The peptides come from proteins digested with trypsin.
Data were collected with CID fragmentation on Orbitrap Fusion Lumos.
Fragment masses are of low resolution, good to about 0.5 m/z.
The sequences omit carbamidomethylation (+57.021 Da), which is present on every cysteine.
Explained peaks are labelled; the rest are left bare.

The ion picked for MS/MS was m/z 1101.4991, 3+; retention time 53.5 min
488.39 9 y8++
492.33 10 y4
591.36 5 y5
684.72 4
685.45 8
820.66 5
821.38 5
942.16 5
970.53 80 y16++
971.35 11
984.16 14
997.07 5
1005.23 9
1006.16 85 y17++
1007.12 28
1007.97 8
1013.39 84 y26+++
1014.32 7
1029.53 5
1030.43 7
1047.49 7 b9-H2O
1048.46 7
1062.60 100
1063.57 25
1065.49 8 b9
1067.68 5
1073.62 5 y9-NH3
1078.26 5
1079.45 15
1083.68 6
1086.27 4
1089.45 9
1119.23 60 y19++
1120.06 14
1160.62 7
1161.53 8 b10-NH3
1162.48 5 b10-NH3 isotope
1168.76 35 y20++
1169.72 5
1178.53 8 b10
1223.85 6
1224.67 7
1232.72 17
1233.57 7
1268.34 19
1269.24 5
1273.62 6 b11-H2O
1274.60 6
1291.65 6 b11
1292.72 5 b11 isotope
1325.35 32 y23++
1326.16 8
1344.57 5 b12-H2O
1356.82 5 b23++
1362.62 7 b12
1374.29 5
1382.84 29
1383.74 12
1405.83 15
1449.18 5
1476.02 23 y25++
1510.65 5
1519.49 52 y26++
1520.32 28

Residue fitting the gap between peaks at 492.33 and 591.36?
The gap equals 99.03 and corresponds to valine (V), which has a residue mass of 99.07.

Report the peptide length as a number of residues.
28 amino acid residues.

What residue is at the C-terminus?
Arginine, i.e. R.

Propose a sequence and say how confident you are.
TYSWDNAQVILAGNKCDM[Oxidation]EDERVVSTER
Reliability: very likely

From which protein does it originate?
Ras-related protein Rab-3C (Rab3c, P62823), residues 130 to 157.